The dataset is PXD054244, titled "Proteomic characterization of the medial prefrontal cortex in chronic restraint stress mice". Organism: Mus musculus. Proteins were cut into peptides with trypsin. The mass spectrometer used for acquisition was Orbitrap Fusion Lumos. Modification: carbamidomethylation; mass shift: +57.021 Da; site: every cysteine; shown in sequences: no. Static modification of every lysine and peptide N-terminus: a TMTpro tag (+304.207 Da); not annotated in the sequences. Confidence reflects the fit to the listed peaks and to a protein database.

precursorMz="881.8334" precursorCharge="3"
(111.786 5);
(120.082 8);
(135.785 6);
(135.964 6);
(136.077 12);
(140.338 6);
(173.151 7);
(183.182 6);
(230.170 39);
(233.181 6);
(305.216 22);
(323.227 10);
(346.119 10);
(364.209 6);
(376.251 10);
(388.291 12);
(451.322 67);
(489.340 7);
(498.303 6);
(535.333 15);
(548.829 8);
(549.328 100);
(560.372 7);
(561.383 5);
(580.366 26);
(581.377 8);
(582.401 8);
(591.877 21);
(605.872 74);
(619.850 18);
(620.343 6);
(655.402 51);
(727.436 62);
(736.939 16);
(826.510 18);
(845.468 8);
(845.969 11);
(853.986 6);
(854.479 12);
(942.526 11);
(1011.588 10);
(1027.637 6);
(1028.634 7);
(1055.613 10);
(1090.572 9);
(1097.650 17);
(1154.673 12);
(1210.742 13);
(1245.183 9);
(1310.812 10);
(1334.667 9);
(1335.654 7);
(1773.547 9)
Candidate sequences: {"KSSGEIVYCGQVFEK": "near certain, 99%"}
Modified residues: only the fixed ones
Share of listed intensity explained: 61%
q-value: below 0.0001
Source protein: Large ribosomal subunit protein eL20 (Rpl18a, P62717)
Protein positions: 56-70
Organism: Mus musculus
Observed mass: 2642.478 Da
Order taken from the database: K1-E5
Fragment ions: imm F = 120.08, imm Y = 136.08, whole tag = 305.22, CGQ internal = 346.12, y1 = 451.32, b5++ = 549.33, y2 = 580.37, b6++ = 605.87, b7++ = 655.40, y3 = 727.44, b8++ = 736.94, y4 = 826.51, b10++ = 845.47, b10++ isotope = 845.97, y6 = 1011.59, b5 = 1097.65, b6 = 1210.74, y8 = 1334.67